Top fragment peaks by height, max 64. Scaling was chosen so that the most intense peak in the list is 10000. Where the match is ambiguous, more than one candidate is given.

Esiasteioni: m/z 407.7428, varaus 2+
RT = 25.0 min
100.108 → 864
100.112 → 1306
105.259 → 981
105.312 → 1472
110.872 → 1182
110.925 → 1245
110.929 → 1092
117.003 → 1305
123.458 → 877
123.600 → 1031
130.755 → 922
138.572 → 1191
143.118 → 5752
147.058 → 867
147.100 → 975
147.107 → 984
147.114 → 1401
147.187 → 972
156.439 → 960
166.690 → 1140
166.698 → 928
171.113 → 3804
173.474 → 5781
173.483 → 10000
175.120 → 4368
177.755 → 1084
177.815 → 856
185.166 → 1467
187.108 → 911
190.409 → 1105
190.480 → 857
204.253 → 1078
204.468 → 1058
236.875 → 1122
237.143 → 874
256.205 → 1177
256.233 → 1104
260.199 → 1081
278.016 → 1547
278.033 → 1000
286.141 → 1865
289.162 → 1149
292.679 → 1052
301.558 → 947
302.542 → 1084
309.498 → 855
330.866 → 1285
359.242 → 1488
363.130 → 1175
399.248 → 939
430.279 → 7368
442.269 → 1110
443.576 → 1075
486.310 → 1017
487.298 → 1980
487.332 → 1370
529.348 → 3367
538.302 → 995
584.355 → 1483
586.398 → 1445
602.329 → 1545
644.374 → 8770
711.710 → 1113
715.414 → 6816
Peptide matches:
1. VADVAIAR: near certain
Formula: C35H63N11O11
Monoisotopic mass: 813.4709 Da
Mass error: +0.2 ppm
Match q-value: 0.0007
Protein match: DHH family protein (DVU_0456, Q72EW2)
Organism: Nitratidesulfovibrio vulgaris
Observed mass: 813.471 Da
Residues the ladder does not order: I6-A7
Peaks accounted for: y1 at 175.120, y3 at 359.242, y4 at 430.279, y5 at 529.348, y6 at 644.374, y7 at 715.414, b2 at 171.113, b3 at 286.141, a2 at 143.118

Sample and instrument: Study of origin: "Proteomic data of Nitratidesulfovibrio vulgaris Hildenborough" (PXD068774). Sampled organism(s): Nitratidesulfovibrio vulgaris str. Hildenborough. Recorded for this sample: strain: Hildenborough DSM 644; material: whole cell pellet; treatment: no sulfamethoxazole; dose: 0 µM; medium: hydrogen, acetate, sulfate; time: day 31, late stationary phase; extract: tryptic digest of crude extract. Proteins were cut into peptides with trypsin. Acquisition details: instrument Orbitrap Fusion, fragmentation HCD.